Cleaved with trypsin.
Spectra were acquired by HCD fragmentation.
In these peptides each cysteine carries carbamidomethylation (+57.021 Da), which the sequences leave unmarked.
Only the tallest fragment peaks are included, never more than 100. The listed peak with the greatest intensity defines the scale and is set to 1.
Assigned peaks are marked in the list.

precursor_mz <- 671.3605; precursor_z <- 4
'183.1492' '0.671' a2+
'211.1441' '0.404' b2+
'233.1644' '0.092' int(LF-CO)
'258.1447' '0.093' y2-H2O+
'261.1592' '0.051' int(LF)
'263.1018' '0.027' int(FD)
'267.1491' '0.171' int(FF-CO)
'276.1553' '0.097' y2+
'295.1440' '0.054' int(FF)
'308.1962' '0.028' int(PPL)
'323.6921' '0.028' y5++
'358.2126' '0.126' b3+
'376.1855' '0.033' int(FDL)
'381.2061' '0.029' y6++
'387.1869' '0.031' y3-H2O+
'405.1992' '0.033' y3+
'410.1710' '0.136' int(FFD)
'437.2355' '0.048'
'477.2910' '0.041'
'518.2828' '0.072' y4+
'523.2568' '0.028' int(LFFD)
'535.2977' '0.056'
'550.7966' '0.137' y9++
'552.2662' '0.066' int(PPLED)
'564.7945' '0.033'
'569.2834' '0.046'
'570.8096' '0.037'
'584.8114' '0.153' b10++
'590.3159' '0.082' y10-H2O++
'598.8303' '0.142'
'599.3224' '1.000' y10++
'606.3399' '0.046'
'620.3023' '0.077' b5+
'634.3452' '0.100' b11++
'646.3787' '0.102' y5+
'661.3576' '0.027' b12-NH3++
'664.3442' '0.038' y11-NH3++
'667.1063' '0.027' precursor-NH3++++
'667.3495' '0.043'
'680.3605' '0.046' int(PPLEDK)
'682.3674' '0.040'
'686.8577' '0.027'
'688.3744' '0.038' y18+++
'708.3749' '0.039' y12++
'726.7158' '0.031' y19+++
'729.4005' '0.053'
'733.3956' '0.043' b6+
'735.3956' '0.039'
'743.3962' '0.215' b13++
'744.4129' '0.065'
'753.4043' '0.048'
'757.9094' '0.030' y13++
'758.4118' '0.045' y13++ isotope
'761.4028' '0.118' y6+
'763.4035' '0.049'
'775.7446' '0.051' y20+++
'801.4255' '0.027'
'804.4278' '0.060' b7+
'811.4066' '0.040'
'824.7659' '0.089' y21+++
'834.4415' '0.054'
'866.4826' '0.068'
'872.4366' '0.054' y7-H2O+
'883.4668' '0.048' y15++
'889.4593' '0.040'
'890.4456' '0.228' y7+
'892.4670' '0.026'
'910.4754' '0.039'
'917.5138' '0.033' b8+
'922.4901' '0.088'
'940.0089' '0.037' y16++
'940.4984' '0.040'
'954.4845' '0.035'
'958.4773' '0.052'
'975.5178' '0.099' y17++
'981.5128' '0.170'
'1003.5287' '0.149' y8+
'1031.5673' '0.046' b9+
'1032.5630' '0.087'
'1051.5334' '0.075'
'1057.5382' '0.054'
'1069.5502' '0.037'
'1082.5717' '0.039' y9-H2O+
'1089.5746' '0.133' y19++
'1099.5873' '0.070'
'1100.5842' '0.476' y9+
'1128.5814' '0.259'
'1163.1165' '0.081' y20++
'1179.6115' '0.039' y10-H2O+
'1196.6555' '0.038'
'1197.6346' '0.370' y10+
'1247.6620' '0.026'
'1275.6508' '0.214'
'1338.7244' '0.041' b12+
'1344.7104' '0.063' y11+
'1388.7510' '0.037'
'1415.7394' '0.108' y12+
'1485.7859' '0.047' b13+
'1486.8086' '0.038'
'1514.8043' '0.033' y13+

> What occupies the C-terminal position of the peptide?
It is lysine (K).

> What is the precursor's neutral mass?
Evaluating 4 × (m/z − 1.00728) gives 2681.413 Da.

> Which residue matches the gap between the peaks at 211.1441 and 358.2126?
They sit 147.0685 apart, and that matches phenylalanine (F) (residue mass 147.0684).

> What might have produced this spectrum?
PLFFDLALNHVAFPPLEDKLEQ[Deamidated]K
ID confidence: 99%

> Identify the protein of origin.
Signal recognition particle subunit SRP68 (SRP68, Q9UHB9), residues 588 to 610.

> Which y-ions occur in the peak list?
y2, y3, y4, y5, y6, y7, y8, y9, y10, y11, y12, y13, y15, y16, y17, y18, y19, y20 and y21.

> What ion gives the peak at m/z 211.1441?
Assignment for m/z 211.1441: b2+, i.e. the first 2 residues (PL), charge 1+.